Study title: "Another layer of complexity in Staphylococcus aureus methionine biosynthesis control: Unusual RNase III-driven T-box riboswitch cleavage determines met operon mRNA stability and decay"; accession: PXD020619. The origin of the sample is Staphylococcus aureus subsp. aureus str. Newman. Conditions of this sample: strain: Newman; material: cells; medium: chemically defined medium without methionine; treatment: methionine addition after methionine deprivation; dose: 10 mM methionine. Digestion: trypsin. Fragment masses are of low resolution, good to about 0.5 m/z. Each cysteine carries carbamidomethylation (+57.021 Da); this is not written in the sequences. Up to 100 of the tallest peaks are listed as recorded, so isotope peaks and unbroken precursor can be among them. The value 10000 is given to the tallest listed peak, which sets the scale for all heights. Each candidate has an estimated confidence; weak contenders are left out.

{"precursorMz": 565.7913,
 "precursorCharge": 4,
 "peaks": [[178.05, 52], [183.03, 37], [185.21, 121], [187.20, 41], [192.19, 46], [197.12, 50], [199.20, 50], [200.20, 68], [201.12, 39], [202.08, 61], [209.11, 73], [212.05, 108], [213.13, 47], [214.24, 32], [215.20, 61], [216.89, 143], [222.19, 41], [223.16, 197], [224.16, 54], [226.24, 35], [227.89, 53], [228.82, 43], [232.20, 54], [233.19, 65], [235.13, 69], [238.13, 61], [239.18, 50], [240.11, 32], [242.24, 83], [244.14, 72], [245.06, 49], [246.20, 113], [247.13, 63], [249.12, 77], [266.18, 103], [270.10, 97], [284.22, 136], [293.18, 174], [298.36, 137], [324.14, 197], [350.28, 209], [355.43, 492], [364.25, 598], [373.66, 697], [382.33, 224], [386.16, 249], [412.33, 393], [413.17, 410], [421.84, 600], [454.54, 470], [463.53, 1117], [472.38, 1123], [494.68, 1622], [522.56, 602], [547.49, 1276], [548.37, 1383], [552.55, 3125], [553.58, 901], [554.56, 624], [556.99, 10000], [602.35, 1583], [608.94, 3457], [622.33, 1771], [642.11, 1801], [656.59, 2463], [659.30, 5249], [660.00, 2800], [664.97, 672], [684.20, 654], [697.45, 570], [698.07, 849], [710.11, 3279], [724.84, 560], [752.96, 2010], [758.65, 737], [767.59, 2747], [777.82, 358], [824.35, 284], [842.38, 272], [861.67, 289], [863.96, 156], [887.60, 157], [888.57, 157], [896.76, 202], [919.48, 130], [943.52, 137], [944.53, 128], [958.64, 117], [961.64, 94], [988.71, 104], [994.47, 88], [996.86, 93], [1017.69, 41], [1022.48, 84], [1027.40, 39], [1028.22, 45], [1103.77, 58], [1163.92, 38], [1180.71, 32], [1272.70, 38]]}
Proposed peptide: SYHQPNDTTLDIELK[Label:13C(6)15N(2)]DNIK[Label:13C(6)15N(2)] - 99%
Modifications: a heavy SILAC label on K15 and a heavy SILAC label on K19; Elemental formula: C85[13C]12H154N22[15N]4O35; Theoretical neutral mass: 2259.1354 Da; Explained intensity: 36%; Bonds covered: 8 of 18; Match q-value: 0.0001; Measured neutral mass: 2259.136 Da; Order not fixed by the main ion series: S1-N6, I12-E13, L14-D16, N17-K19
Annotation: 382.33 = y3, 373.66 = y6^2, 494.68 = y8^2, 552.55 = y9^2, 608.94 = y10^2, 659.30 = y11^2, 710.11 = y12^2, 767.59 = y13^2, 842.38 = b7, 421.84 = b7^2, 472.38 = b8^2, 758.65 = y13-H2O^2